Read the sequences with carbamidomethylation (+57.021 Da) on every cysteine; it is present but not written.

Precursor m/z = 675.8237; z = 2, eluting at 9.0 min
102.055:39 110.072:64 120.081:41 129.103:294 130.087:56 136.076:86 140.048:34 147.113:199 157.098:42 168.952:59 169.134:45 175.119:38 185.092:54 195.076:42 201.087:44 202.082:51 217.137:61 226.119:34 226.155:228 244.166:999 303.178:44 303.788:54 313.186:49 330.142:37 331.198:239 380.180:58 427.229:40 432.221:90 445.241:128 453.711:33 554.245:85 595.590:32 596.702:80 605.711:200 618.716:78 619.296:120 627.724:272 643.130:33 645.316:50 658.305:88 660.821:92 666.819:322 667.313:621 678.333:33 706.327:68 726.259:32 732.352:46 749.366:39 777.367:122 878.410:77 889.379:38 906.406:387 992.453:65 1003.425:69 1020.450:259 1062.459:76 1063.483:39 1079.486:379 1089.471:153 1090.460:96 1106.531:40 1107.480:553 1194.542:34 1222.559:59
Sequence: RGGSNFSAENSPK (99%)
Formula: C55H87N19O21
Calculated mass: 1349.6324 Da
Cleavages seen: 8 of 12
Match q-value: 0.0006
Order not shown by the fragments: G2-F6
What each peak is:
102.055:39 [immonium E] 110.072:64 [?] 120.081:41 [immonium F] 129.103:294 [y1-H2O] 130.087:56 [y1-NH3] 136.076:86 [?] 140.048:34 [?] 147.113:199 [y1] 157.098:42 [int. SP-CO] 168.952:59 [?] 169.134:45 [?] 175.119:38 [?] 185.092:54 [int. SP] 195.076:42 [?] 201.087:44 [int. AE] 202.082:51 [int. SN] 217.137:61 [?] 226.119:34 [?] 226.155:228 [y2-H2O] 244.166:999 [y2] 303.178:44 [?] 303.788:54 [?] 313.186:49 [y3-H2O] 330.142:37 [?] 331.198:239 [y3] 380.180:58 [b8-H2O^2] 427.229:40 [y4-H2O] 432.221:90 [?] 445.241:128 [y4] 453.711:33 [b9^2] 554.245:85 [b11^2] 595.590:32 [?] 596.702:80 [?] 605.711:200 [?] 618.716:78 [?] 619.296:120 [b6] 627.724:272 [?] 643.130:33 [?] 645.316:50 [y6] 658.305:88 [?] 660.821:92 [?] 666.819:322 [prec-H2O^2] 667.313:621 [prec-NH3^2] 678.333:33 [a7] 706.327:68 [b7] 726.259:32 [?] 732.352:46 [y7] 749.366:39 [a8] 777.367:122 [b8] 878.410:77 [a9] 889.379:38 [b9-NH3] 906.406:387 [b9] 992.453:65 [a10] 1003.425:69 [b10-NH3] 1020.450:259 [b10] 1062.459:76 [?] 1063.483:39 [?] 1079.486:379 [a11] 1089.471:153 [b11-H2O] 1090.460:96 [b11-NH3] 1106.531:40 [?] 1107.480:553 [b11] 1194.542:34 [y12] 1222.559:59 [?]

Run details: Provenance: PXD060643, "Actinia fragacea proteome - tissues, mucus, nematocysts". The sample material stems from Actinia fragacea. Recorded for this sample: extract: SDT buffer protein extract, trypsin digest. Digestion: trypsin. Acquired on Q Exactive HF with HCD.